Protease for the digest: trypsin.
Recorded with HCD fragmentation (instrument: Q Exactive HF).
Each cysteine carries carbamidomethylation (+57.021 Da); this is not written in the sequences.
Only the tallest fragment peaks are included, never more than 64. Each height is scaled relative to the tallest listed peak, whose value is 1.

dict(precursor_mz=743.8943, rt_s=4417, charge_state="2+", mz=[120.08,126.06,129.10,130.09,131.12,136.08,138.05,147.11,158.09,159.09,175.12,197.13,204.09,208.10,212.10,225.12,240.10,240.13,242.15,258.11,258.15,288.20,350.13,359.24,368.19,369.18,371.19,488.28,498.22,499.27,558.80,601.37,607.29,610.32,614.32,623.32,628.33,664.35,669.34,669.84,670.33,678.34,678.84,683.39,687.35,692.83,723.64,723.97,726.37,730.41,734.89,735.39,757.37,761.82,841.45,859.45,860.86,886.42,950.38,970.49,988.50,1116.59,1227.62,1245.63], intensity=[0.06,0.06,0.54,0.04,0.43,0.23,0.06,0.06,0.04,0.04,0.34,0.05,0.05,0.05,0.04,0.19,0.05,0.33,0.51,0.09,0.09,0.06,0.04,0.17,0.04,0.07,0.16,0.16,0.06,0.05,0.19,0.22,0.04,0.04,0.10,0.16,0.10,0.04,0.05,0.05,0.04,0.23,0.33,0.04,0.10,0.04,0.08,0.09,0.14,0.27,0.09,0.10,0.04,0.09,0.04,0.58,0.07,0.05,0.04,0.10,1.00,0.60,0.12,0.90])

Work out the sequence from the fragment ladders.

Precursor at m/z 743.8943 and 2+, hence neutral mass 1485.774 Da.

Start at 19.018 (water plus a proton) and follow the y series from the C-terminus:
y1 175.12: +156.10 = R
y2 288.20: +113.08 = L/I
y3 359.24: +71.04 = A
y4 488.28: +129.04 = E
y5 601.37: +113.09 = L/I
y6 730.41: +129.04 = E
y7 859.45: +129.04 = E
y8 988.50: +129.05 = E
y9 1116.59: +128.09 = K
y10 1245.63: +129.04 = E
Going from the last y ion to the whole peptide (MH+): 241.15 = a gap that may be L/I + Q (this step gives no order)

Series: b; read from: N-terminus; start: a proton (1.007):
b2 242.15: +241.14 = a gap that may be L/I + Q (this step gives no order)
b3 371.19: +129.04 = E
b5 628.33: +257.14 = a gap that may be E + K, or R + T (this step gives no order)
b6 757.37: +129.04 = E
b7 886.42: +129.05 = E

Putting the steps together: <gap 241.14>EKEEELEALR. This is not a full sequence. Each L may be isoleucine.

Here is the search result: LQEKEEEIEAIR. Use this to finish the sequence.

LQ weighs 241.143, for the gap of 241.14.
Whole peptide: calculated 1485.767 Da, measured 1485.774.

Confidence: 99%
Labelled peaks: 158.09 = y1-NH3 | 175.12 = y1 | 225.12 = b2-NH3 | 240.10 = internal QE-H2O | 240.13 = internal EK-H2O | 242.15 = b2 | 258.11 = internal QE | 258.15 = internal EK | 288.20 = y2 | 359.24 = y3 | 371.19 = b3 | 488.28 = y4 | 558.80 = y9 2+ | 601.37 = y5 | 610.32 = b5-H2O | 614.32 = y10-H2O 2+ | 623.32 = y10 2+ | 628.33 = b5 | 678.34 = y11-H2O 2+ | 678.84 = y11-NH3 2+ | 687.35 = y11 2+ | 730.41 = y6 | 734.89 = precursor-H2O 2+ | 735.39 = precursor-NH3 2+ | 757.37 = b6 | 841.45 = y7-H2O | 859.45 = y7 | 886.42 = b7 | 970.49 = y8-H2O | 988.50 = y8 | 1116.59 = y9 | 1227.62 = y10-H2O | 1245.63 = y10